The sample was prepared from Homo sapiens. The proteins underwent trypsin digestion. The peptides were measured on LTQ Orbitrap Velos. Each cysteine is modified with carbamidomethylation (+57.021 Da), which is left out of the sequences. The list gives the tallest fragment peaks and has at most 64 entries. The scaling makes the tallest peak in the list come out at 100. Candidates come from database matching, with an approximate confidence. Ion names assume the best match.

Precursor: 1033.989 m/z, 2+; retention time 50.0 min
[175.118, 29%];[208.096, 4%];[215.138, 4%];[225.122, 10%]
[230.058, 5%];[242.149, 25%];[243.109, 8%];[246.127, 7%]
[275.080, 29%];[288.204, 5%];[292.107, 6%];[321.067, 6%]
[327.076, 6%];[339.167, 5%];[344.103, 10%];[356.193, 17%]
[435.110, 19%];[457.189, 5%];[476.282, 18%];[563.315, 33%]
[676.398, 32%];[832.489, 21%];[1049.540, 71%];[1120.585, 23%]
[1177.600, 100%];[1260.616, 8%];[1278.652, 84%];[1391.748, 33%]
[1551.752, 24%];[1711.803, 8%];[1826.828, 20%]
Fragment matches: y1 = 175.118, int(LT) = 215.138, b2-NH3 = 225.122, b2 = 242.149, int(QN) = 243.109, int(NC) = 275.080, y2 = 288.204, int(CC) = 321.067, b3-NH3 = 339.167, b3 = 356.193, int(NCC) = 435.110, y4 = 476.282, y5 = 563.315, y6 = 676.398, y8 = 832.489, y10 = 1049.540, y11 = 1120.585, y12 = 1177.600, y13 = 1278.652, y14 = 1391.748, y15 = 1551.752, y16 = 1711.803
Possible peptides:
* LQNCCLTGAGCGVLSSTLR (very high)
Calculated monoisotopic mass: 2065.9707 Da
Share of listed intensity explained: 90%
Backbone bonds with an ion: 14 of 18
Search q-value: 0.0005
From protein: Ribonuclease inhibitor (RNH1, P13489)
Organism: Homo sapiens
Termini: one end was not made by the enzyme
Order taken from the database: L1-Q2, G10-C11, G12-V13, S16-T17